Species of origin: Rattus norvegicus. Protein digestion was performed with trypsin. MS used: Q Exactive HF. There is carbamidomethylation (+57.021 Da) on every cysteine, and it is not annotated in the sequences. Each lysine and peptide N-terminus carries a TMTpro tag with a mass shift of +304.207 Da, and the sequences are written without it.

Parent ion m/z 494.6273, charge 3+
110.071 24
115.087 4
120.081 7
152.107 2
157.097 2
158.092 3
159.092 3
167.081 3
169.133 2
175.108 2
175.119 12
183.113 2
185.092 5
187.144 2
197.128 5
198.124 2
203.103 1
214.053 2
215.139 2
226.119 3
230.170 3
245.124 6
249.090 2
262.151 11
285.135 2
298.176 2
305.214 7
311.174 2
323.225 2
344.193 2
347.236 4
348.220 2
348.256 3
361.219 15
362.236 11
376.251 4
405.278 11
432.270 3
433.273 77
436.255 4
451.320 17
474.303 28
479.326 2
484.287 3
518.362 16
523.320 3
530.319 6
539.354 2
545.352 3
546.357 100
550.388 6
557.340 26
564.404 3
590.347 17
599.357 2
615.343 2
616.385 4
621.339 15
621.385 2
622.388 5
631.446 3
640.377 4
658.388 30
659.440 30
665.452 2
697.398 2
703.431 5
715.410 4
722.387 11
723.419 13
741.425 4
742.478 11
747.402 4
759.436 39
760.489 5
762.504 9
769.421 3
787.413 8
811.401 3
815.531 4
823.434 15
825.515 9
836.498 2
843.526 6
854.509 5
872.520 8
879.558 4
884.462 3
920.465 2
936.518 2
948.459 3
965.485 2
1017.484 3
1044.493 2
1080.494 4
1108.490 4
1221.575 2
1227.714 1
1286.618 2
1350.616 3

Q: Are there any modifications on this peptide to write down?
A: Yes, the peptide carries oxidation on M7.

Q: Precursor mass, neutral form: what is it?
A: Using (m/z − 1.00728) × 3, the mass is 1480.860 Da.

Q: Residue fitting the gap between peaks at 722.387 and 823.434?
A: It works out to 101.047, which fits threonine (T) (residue mass 101.048).

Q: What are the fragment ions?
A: 175.119 [y1+ +R], 262.151 [y2+ +S], 361.219 [y3+ +V], 474.303 [y4+ +L], 621.339 [y5+ +M(ox)], 311.174 [y5++], 722.387 [y6+ +T], 823.434 [y7+ +T], 936.518 [y8+ +L], 362.236 [b1+ +G], 433.273 [b2+ +A], 546.357 [b3+ +I], 659.440 [b4+ +L], 760.489 [b5+ +T], 158.092 [y1-NH3+], 245.124 [y2-NH3+], 344.193 [y3-NH3+], 557.340 [y5-CH4SO+], 658.388 [y6-CH4SO+], 759.436 [y7-CH4SO+], 872.520 [y8-CH4SO+], 742.478 [b5-H2O+], 843.526 [b6-H2O+], 405.278 [a2+], 518.362 [a3+], 631.446 [a4+], 175.108 [internal TT-CO], 185.092 [internal TT-H2O], 187.144 [internal LT-CO], 197.128 [internal LT-H2O], 203.103 [internal TT], 215.139 [internal LT], 249.090 [internal TM(ox)], 305.214 [tag ion]

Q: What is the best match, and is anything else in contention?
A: {"GAILTTM(ox)LVSR": "99%"}

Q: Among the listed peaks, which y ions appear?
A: y1, y2, y3, y4, y5, y6, y7 and y8.